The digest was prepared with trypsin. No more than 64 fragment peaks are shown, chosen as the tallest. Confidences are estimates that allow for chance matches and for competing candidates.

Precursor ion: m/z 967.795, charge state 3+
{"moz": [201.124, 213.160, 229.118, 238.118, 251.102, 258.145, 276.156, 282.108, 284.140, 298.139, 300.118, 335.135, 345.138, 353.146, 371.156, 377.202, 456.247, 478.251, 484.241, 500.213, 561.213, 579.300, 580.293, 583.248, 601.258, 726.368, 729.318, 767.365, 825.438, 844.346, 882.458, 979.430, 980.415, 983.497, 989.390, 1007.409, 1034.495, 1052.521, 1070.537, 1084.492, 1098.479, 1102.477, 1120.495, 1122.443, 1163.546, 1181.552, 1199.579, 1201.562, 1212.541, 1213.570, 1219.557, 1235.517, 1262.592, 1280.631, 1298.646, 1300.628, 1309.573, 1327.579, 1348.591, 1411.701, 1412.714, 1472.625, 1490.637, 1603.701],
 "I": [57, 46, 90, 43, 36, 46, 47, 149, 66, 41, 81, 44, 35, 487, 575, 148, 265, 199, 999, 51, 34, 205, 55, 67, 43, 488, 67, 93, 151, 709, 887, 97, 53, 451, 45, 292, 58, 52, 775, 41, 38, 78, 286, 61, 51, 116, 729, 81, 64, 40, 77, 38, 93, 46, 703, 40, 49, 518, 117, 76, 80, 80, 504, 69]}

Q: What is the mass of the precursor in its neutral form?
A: A neutral mass of 2900.363 Da follows from (m/z − 1.00728) × 3.

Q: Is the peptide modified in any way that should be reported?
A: The answer is no.

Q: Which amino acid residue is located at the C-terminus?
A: Lysine (K)

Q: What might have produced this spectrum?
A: {"DPSAIPWSETGADYIVESTGVFTTTEK": "firm"}

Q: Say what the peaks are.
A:
484.241 → b5
882.458 → y8
1070.537 → y10
1199.579 → y11
1298.646 → y12
371.156 → b4
1327.579 → b13
1490.637 → b14
726.368 → y6
353.146 → b4-H2O
983.497 → y9
456.247 → a5
579.300 → y5
478.251 → y4
825.438 → y7
282.108 → b3-H2O
377.202 → y3
1181.552 → y11-H2O
767.365 → b7
229.118 → int VE
300.118 → b3
1472.625 → b14-H2O
284.140 → int PW
1212.541 → b12
201.124 → int VE-CO
1052.521 → y10-H2O
500.213 → int PWSE
1309.573 → b13-H2O
276.156 → y2
1280.631 → y12-H2O
258.145 → y2-H2O
213.160 → int IV
601.258 → int PWSET
1084.492 → b10
345.138 → int TGAD

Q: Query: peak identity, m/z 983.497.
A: It is y9 at m/z 983.497: the last 9 residues (TGVFTTTEK), charge 1+.